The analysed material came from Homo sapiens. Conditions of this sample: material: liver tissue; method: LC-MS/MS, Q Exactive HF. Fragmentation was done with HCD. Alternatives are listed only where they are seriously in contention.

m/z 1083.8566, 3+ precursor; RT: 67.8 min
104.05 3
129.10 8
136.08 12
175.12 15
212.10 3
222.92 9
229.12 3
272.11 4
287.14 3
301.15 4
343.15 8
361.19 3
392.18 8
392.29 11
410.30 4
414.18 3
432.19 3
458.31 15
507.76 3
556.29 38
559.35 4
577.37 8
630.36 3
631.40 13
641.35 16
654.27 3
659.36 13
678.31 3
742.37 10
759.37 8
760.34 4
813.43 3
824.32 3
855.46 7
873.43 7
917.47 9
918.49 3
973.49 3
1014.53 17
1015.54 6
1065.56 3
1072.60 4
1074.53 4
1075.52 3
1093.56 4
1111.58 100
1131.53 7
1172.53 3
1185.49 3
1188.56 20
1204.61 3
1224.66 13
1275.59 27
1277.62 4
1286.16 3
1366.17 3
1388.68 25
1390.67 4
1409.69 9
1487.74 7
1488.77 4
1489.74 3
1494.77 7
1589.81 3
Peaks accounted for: 175.12 -> y1 +R | 458.31 -> y4 +IGI | 630.36 -> y6 +GD | 917.47 -> y9 +GTE | 1014.53 -> y10 +P | 507.76 -> y10^2 | 1111.58 -> y11 +P | 556.29 -> y11^2 | 1224.66 -> y12 +L | 1204.61 -> y23^2 | 1286.16 -> y24^2 +Y | 1366.17 -> y25^2 +C[+57.0215] | 1409.69 -> y26^2 +S | 432.19 -> b5 | 742.37 -> y7-NH3 | 1093.56 -> y11-H2O | 1277.62 -> y24-NH3^2 | 272.11 -> b3-H2O | 343.15 -> b4-H2O | 414.18 -> b5-H2O | 229.12 -> VQ[+0.9840] internal | 301.15 -> DKG internal | 104.05 -> imm M | 136.08 -> imm Y
Possible sequences:
- MGTAASC[+57.0215]YDVQ[+0.9840]VIDDKGNVLPPGTEGDIGIR [fair]
- MGTAASC[+57.0215]YDVQVIDDKGN[+0.9840]VLPPGTEGDIGIR [speculative]
- MGTAASC[+57.0215]YDVQVIDDKGNVLPPGTEGDIGIR isolated at M+1 [speculative]
Organism: Homo sapiens
Precursor neutral mass: 3248.548 Da